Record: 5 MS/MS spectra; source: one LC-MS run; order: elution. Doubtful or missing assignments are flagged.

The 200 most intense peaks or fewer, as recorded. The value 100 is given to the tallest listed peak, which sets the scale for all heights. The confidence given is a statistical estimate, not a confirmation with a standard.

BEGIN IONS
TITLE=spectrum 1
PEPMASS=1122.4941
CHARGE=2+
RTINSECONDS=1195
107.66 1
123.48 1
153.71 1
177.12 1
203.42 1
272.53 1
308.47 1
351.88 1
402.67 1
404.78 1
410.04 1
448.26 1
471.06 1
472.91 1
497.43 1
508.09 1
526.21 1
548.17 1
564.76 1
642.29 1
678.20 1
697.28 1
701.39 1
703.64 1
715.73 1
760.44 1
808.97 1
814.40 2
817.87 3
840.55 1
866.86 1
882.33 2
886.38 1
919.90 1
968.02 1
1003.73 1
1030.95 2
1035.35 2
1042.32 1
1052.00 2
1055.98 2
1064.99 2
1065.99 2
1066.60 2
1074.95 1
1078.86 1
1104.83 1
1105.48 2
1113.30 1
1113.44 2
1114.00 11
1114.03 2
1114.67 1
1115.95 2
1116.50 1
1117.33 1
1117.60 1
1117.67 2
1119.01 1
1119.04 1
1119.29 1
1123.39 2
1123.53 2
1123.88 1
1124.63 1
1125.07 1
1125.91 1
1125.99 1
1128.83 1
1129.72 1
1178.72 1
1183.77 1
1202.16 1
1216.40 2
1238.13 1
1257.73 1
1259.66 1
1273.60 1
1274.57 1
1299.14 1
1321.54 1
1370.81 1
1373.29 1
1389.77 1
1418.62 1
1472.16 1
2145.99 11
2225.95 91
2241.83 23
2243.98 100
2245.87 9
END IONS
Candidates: none found

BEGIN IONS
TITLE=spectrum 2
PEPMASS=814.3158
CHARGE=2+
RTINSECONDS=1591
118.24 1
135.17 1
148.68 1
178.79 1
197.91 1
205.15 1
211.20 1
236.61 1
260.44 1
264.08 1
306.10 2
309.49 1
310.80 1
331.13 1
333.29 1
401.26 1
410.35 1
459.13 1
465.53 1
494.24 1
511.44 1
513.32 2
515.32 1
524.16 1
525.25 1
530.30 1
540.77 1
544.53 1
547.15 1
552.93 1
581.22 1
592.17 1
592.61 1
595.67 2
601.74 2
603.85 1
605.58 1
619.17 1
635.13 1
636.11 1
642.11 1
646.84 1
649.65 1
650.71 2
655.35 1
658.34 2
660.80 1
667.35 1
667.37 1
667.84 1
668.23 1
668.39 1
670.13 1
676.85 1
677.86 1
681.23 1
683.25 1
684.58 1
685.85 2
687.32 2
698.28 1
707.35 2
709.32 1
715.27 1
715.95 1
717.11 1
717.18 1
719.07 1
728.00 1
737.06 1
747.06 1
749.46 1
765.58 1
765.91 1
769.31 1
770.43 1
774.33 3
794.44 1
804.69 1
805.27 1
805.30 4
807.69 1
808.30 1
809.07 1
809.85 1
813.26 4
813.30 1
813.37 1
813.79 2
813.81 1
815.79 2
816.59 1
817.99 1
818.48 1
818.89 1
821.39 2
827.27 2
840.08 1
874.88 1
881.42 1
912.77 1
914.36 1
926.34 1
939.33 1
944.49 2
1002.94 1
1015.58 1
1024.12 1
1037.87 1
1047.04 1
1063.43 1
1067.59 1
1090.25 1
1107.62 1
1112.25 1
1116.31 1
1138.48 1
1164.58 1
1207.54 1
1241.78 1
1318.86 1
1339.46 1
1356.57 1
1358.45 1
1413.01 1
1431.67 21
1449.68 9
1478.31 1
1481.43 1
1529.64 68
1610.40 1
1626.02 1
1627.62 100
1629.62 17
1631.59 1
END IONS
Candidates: no peptide assigned

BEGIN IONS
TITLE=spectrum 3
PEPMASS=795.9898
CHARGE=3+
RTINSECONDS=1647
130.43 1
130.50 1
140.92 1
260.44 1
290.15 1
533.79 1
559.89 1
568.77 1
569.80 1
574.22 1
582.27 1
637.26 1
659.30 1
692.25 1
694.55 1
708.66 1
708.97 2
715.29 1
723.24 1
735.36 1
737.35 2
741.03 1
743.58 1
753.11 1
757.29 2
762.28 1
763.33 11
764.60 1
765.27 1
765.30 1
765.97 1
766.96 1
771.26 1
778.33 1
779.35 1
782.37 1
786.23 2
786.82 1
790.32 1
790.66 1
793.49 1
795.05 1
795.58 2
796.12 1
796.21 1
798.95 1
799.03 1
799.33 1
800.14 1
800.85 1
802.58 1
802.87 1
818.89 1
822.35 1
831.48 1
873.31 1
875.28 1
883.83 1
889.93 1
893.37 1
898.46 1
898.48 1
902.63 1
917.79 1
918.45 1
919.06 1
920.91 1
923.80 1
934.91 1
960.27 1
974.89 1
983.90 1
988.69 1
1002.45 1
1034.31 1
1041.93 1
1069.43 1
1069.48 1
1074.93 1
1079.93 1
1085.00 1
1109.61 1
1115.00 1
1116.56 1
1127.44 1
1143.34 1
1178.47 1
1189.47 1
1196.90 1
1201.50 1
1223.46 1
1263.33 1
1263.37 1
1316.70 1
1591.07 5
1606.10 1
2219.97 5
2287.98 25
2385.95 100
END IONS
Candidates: unassigned

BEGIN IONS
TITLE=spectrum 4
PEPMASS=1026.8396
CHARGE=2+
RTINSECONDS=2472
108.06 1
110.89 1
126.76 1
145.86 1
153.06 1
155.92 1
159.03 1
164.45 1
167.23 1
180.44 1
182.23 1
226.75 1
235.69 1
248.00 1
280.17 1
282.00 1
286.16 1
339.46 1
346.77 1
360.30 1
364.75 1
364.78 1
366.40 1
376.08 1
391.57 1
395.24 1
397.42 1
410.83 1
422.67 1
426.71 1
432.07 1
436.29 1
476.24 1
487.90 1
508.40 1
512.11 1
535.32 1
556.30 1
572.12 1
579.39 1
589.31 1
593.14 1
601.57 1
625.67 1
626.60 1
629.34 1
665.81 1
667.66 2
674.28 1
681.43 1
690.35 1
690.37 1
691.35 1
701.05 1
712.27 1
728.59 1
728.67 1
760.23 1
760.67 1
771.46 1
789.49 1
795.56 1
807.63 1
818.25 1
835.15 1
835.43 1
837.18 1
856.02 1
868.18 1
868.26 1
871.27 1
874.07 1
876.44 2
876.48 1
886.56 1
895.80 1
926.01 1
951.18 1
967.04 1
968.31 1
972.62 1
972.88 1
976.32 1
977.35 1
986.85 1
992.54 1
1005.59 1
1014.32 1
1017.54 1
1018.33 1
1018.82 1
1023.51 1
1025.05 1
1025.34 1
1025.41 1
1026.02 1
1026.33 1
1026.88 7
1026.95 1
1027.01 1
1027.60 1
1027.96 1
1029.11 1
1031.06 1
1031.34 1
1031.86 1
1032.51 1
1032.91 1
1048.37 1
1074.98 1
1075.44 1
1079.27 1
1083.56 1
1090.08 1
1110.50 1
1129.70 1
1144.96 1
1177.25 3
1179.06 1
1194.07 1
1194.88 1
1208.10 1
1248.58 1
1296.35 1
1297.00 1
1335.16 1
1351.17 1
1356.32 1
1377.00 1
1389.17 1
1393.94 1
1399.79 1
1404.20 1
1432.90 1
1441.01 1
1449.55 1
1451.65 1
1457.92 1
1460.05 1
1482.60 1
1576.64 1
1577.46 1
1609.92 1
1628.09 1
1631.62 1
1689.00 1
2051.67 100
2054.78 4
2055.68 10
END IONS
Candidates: none found

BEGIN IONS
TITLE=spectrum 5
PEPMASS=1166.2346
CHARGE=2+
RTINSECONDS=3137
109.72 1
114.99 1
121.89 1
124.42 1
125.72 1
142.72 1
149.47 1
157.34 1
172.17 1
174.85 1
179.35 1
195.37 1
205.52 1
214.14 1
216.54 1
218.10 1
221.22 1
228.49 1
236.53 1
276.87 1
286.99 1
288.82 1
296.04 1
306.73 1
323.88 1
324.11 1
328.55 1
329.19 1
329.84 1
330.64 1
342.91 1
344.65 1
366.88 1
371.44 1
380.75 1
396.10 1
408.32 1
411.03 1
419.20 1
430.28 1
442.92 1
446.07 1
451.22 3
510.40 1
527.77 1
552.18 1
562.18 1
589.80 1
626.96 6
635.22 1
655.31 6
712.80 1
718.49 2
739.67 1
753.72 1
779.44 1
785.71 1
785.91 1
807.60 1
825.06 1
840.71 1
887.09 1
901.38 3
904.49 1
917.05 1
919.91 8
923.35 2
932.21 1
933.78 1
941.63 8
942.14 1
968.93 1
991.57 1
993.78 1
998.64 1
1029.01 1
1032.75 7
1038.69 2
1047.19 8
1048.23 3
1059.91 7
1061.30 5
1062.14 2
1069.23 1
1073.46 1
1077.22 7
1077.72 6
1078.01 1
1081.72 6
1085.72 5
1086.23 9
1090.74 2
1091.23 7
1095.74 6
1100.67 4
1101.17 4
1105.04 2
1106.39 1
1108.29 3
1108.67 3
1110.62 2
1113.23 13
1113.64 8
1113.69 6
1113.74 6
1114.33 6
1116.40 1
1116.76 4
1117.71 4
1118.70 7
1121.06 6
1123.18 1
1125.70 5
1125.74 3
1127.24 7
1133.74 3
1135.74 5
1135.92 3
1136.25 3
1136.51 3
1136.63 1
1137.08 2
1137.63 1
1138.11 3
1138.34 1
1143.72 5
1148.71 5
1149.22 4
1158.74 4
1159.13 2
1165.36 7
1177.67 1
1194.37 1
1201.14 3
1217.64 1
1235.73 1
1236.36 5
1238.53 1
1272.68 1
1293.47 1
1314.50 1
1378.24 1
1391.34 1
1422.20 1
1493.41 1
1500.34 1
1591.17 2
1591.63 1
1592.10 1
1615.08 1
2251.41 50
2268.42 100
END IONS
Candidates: no reliable match

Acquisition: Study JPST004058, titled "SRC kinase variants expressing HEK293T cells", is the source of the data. Origin (species): Homo sapiens. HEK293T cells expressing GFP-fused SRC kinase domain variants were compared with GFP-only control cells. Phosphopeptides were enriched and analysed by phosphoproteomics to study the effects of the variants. Protease: trypsin.